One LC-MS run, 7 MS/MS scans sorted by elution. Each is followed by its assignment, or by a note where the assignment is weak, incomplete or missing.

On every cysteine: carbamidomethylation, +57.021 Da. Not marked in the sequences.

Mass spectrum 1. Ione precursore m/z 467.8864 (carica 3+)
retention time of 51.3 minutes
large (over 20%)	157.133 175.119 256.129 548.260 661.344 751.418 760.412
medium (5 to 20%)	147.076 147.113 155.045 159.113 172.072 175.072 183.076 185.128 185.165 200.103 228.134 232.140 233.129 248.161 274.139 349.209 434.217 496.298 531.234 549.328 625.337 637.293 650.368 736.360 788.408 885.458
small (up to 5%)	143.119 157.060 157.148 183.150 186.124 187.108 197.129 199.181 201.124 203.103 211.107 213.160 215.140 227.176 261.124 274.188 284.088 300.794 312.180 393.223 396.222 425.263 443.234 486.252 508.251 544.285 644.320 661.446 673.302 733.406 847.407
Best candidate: GNEDTPYEAIHR
ID confidence: 0.90
Other possibilities: none
Mass error: +3.8 ppm
Cleavages seen: 8 of 11
Peak assignments: {"175.12": "y1 +R", "312.18": "y2 +H", "425.26": "y3 +I", "496.30": "y4 +A", "625.34": "y5 +E", "788.41": "y6 +Y", "885.46": "y7 +P", "443.23": "y7++", "172.07": "b2 +GN", "155.05": "b2-NH3", "284.09": "b3-NH3"}
Likely interfering peptide: AQVEDAFR (2+, m/z 468.23): b2 200.10, y3 393.22, y4 508.25, y5 637.29, y6 736.36

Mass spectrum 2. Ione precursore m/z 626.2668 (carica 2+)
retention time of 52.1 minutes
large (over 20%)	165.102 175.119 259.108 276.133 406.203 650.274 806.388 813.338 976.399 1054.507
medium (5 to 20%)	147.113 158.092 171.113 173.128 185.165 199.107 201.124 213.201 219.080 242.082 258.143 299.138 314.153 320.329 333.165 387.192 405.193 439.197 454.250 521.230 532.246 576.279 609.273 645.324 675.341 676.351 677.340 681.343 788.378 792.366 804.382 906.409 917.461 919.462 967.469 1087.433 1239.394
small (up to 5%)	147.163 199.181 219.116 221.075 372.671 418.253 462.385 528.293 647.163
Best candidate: FQYYEDSSGR
ID confidence: 0.99
Other possibilities: none
Mass error: -1.1 ppm
Cleavages seen: 6 of 9
Peak assignments: {"175.12": "y1 +R", "406.20": "y4 +SSG", "521.23": "y5 +D", "650.27": "y6 +E", "813.34": "y7 +Y", "976.40": "y8 +Y", "276.13": "b2 +FQ", "439.20": "b3 +Y", "158.09": "y1-NH3", "1087.43": "y9-NH3", "259.11": "b2-NH3"}

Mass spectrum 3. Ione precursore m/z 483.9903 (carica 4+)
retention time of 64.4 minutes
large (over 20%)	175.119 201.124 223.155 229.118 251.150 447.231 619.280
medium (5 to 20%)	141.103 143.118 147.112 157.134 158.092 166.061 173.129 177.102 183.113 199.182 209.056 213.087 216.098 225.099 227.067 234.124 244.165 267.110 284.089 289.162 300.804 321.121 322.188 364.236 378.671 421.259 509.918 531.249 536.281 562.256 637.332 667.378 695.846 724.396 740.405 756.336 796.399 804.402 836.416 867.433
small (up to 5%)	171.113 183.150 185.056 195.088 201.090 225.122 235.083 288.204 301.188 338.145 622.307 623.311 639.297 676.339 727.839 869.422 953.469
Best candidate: DLIHLSHTM(ox)LHGDGTNR
ID confidence: 0.99
Other possibilities: none
Mass error: +2.5 ppm
Cleavages seen: 10 of 16
Peak assignments: {"175.12": "y1 +R", "289.16": "y2 +N", "447.23": "y4 +GT", "562.26": "y5 +D", "619.28": "y6 +G", "756.34": "y7 +H", "378.67": "y7++", "869.42": "y8 +L", "727.84": "y13++", "531.25": "y14+++ +H", "229.12": "b2 +DL", "158.09": "y1-NH3", "695.85": "y13-CH4SO++", "201.12": "a2", "195.09": "HG internal", "216.10": "TN internal", "223.16": "IH-CO internal", "225.10": "SH internal", "251.15": "IH internal", "364.24": "LIH internal"}

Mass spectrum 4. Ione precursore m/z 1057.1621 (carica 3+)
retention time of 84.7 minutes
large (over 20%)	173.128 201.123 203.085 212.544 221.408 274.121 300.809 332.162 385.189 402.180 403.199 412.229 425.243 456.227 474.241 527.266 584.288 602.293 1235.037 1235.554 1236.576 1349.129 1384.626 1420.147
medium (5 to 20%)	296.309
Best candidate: SIMAAAGVPVVEGYHGNDQSDECLKEHAGK
ID confidence: 0.60
Other possibilities: none
Peak assignments: {"412.23": "y4", "201.12": "b2 +SI", "332.16": "b3 +M", "403.20": "b4 +A", "602.29": "b7 +AAG", "385.19": "b4-H2O", "456.23": "b5-H2O", "527.27": "b6-H2O", "584.29": "b7-H2O", "173.13": "a2", "203.09": "MA internal", "274.12": "CL internal"}

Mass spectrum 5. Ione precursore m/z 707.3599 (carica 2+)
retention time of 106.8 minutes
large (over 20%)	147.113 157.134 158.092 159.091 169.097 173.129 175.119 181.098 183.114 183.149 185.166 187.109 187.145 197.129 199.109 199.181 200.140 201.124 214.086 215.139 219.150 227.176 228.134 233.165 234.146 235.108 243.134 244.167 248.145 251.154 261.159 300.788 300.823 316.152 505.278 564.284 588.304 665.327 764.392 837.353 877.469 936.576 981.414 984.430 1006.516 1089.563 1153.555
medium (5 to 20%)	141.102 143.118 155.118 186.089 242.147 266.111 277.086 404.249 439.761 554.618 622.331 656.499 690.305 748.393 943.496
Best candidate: LFM(ox)ELVTCGLSK
ID confidence: 0.99
Other possibilities: none
Mass error: +0.6 ppm
Cleavages seen: 9 of 11
Peak assignments: {"147.11": "y1 +K", "234.15": "y2 +S", "404.25": "y4 +GL", "564.28": "y5 +C", "665.33": "y6 +T", "764.39": "y7 +V", "877.47": "y8 +L", "1006.52": "y9 +E", "1153.56": "y10 +M(ox)", "261.16": "b2 +LF", "1089.56": "y10-CH4SO", "233.17": "a2"}

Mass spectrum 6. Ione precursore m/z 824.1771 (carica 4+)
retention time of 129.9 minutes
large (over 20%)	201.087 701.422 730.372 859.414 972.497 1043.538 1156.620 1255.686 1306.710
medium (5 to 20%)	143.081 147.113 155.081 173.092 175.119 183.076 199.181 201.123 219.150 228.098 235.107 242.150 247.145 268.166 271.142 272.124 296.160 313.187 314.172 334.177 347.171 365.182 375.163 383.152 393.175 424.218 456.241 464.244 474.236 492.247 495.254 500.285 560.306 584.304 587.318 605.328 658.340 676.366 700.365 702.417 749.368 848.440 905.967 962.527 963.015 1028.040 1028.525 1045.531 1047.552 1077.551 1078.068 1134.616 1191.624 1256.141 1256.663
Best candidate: EALQAAEAGADLVMLDNFKPEELHPTAATLK
ID confidence: 0.90
Other possibilities: none
Mass error: +4.4 ppm
Cleavages seen: 12 of 30
Peak assignments: {"147.11": "y1 +K", "701.42": "y7", "605.33": "y11++", "1306.71": "y12 +P", "905.97": "y16++", "962.53": "y17++ +L", "1028.04": "y18++ +M", "1077.55": "y19++ +V", "1191.62": "y21++ +DL", "201.09": "b2 +EA", "314.17": "b3 +L", "584.30": "b6 +QAA", "183.08": "b2-H2O", "296.16": "b3-H2O", "424.22": "b4-H2O", "495.25": "b5-H2O", "173.09": "a2", "271.14": "QAA internal", "272.12": "AAE internal", "313.19": "ALQ internal"}
Likely interfering peptide: ASSFVLALEPELESR (2+, m/z 824.43): y1 175.12, b4 393.18, b5 492.25, b7 676.37, y6 730.37, y7 859.41, y8 972.50, y9 1043.54, y10 1156.62, y11 1255.69

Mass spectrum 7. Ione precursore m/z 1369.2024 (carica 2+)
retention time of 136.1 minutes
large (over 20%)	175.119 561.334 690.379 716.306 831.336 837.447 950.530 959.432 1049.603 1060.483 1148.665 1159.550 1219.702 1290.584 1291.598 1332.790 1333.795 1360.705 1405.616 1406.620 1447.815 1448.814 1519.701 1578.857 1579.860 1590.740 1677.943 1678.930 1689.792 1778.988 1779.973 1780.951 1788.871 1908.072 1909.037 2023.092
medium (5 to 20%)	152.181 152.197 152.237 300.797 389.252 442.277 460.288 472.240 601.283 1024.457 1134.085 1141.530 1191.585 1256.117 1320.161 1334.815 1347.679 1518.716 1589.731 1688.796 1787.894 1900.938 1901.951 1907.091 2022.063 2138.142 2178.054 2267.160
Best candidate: VKEDEDDKTVMDLAVVLFETATLR
ID confidence: 0.99
Other possibilities: none
Mass error: +0.4 ppm
Cleavages seen: 19 of 23
Peak assignments: {"175.12": "y1 +R", "389.25": "y3 +TL", "460.29": "y4 +A", "561.33": "y5 +T", "690.38": "y6 +E", "837.45": "y7 +F", "950.53": "y8 +L", "1049.60": "y9 +V", "1148.67": "y10 +V", "1219.70": "y11 +A", "1332.79": "y12 +L", "1447.82": "y13 +D", "1578.86": "y14 +M", "1677.94": "y15 +V", "1778.99": "y16 +T", "1907.09": "y17 +K", "472.24": "b4", "601.28": "b5 +E", "716.31": "b6 +D", "831.34": "b7 +D", "959.43": "b8 +K", "1060.48": "b9 +T", "1159.55": "b10 +V", "1290.58": "b11 +M", "1405.62": "b12 +D", "1518.72": "b13 +L", "1589.73": "b14 +A", "1688.80": "b15 +V", "1787.89": "b16 +V", "1900.94": "b17 +L", "442.28": "y4-H2O", "1141.53": "b10-H2O", "1360.71": "prec-NH3++", "1291.60": "b11 M+1", "1333.80": "y12 M+1", "1406.62": "b12 M+1", "1448.81": "y13 M+1", "1579.86": "y14 M+1", "1590.74": "b14 M+1", "1689.79": "b15 M+1", "1901.95": "b17 M+1"}

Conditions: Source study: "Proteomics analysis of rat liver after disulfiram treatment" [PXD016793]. This sample is of Rattus norvegicus origin. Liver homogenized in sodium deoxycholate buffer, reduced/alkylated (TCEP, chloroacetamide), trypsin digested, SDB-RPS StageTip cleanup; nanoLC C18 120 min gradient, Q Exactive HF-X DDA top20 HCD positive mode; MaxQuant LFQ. Sample conditions: strain: Sprague-Dawley; material: liver; treatment: none (standard diet alone); dose: 0 mg/kg body weight; medium: standard diet; time: 12 weeks. The protease used was trypsin. Acquired with HCD fragmentation.